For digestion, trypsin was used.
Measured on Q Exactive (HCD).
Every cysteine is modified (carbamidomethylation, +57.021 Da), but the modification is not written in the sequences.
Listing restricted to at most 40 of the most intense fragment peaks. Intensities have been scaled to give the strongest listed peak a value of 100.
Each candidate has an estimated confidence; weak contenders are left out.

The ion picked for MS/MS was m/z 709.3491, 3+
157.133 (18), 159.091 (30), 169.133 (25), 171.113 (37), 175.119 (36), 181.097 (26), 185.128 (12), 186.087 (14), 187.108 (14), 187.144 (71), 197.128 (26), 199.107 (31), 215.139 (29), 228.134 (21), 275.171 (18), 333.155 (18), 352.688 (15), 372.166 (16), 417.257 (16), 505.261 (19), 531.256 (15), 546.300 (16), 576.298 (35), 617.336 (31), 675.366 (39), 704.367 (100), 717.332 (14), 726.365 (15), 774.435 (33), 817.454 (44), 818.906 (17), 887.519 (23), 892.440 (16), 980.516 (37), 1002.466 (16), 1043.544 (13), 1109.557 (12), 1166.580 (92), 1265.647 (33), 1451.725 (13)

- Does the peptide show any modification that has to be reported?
  Negative.

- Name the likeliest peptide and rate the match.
  GSPTFGQWVGEYLSAENKR (prob. 99%)

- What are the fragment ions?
  Imm-W = 159.09; internal-PT-CO = 171.11; y1 = 175.12; internal-PT-H2O = 181.10; internal-GQ = 186.09; internal-PT = 199.11; internal-FGQ = 333.16; y6 2+ = 352.69; internal-GQW = 372.17; y3 = 417.26; internal-PTFGQ = 531.26; y4 = 546.30; y5 = 617.34; y6 = 704.37; internal-PTFGQW = 717.33; y12 2+ = 726.37; y7 = 817.45; y14 2+ = 818.91; y15 2+ = 892.44; y8 = 980.52; y9 = 1109.56; y10 = 1166.58; y11 = 1265.65; y12 = 1451.73
Probably co-isolated: GAVDTAEKLSAPVIVVATEAGK [z=3] - b3 = 228.13; y3 = 275.17; y5 = 505.26; y6 = 576.30; y7 = 675.37; y8 = 774.44; y9 = 887.52